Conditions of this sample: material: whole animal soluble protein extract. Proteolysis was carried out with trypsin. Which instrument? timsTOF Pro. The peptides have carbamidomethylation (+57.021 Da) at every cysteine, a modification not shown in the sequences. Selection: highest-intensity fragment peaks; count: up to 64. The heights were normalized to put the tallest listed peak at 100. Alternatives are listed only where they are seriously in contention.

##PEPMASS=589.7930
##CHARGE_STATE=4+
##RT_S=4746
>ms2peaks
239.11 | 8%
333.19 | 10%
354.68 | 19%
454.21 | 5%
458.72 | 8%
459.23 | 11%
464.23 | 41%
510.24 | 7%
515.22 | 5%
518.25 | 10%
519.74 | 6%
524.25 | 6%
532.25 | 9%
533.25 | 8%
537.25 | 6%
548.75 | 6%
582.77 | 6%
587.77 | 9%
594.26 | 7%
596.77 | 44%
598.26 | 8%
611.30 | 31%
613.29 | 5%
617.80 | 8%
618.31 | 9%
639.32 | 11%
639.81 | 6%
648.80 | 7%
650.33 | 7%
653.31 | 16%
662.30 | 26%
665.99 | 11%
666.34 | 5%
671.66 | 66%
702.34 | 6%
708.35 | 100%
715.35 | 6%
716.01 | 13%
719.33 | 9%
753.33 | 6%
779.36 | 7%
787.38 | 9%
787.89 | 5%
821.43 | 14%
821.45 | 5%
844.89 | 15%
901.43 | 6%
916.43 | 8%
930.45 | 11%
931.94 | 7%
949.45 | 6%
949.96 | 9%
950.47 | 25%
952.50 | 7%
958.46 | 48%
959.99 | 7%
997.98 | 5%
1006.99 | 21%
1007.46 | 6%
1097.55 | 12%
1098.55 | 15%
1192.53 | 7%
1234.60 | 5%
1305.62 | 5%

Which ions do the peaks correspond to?
- 333.19: y3+
- 464.23: y4+
- 611.30: y5+
- 708.35: y6+
- 354.68: y6++
- 821.43: y7+
- 950.47: y8+
- 1097.55: y9+
- 1234.60: y10+
- 617.80: y10++
- 787.38: y13++
- 844.89: y14++
- 901.43: y15++
- 958.46: y17++
- 639.32: y17+++
- 1006.99: y18++
- 671.66: y18+++
- 715.35: y19+++
- 594.26: y5-NH3+
- 949.45: y17-H2O++
- 949.96: y17-NH3++
- 997.98: y18-H2O++
- 239.11: internal TH
- 515.22: internal THFE
- 1098.55: y9+ isotope

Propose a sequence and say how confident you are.
- LVMPGGIDTHTHFELPFMGTR | almost certain, 99%

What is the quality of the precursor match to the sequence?
m/z calculated: 589.7949. Resulting error: -3.2 ppm.

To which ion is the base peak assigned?
That's y6+ at m/z 708.35, in other words the last 6 residues (PFMGTR), charge 1+.